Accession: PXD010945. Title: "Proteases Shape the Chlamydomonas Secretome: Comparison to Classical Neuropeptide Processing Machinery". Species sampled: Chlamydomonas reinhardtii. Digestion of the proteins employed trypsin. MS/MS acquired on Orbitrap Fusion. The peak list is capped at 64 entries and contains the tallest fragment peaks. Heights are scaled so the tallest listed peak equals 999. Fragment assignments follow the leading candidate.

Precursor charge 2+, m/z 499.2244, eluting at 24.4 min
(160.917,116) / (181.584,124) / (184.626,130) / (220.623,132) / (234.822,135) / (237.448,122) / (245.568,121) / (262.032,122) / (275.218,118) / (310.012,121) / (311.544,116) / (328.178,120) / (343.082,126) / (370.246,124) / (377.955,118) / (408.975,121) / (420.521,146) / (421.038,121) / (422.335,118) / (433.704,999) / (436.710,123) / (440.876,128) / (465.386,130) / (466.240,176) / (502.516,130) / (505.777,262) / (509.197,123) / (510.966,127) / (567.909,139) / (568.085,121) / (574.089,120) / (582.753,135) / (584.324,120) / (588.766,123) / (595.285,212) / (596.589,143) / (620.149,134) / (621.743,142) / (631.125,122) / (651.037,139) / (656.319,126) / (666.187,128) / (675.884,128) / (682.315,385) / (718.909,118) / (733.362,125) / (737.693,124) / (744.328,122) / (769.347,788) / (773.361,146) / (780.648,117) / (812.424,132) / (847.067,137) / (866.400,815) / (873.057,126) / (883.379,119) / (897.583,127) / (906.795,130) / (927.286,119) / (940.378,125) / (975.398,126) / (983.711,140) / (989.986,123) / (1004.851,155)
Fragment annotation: 466.240 (y3 +YQR), 595.285 (y4 +E), 682.315 (y5 +S), 769.347 (y6 +S), 866.400 (y7 +P), 433.704 (y7(2+))
Putative IDs:
- MPSSEYQR	0.99
PTMs: none; Elemental formula: C41H64N12O15S; Monoisotopic mass: 996.4335 Da; Error: +0.8 ppm; Explained intensity: 31%; Bond coverage: 5 of 7; Taxon: Chlamydomonas reinhardtii; Precursor neutral mass: 996.434 Da